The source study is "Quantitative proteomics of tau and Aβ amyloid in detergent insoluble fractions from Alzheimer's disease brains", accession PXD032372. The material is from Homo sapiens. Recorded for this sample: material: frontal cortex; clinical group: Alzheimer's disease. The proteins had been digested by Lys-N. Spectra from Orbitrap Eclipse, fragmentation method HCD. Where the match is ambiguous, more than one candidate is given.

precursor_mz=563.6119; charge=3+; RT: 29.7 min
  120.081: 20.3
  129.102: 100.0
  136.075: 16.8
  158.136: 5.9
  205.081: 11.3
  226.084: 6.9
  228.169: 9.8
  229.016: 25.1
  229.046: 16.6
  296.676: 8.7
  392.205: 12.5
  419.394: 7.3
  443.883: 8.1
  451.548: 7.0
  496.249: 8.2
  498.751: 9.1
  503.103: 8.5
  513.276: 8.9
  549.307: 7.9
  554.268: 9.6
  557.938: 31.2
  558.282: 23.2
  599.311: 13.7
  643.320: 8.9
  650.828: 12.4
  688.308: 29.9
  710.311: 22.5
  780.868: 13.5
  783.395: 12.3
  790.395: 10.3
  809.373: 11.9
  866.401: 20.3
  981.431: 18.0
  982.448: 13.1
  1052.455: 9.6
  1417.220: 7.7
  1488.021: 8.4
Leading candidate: KGKPPEADGVDRSFGE, 99%
Modifications: none
Chemical formula: C72H113N21O26
Monoisotopic mass: 1687.8166 Da
Precursor error: -1.6 ppm
Intensity explained: 33%
Bonds covered: 8 of 15
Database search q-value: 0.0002
Species: Homo sapiens
Order not fixed by the main ion series: G2-K3, P4-E6, D11-F14, G15-E16
Fragment assignments: imm. F = 120.081, y2 = 205.081, prec-NH3+++ = 557.938, y13++ = 688.308, y6 = 710.311, y15++ = 780.868, y7 = 809.373, y8 = 866.401, y9 = 981.431, y10 = 1052.455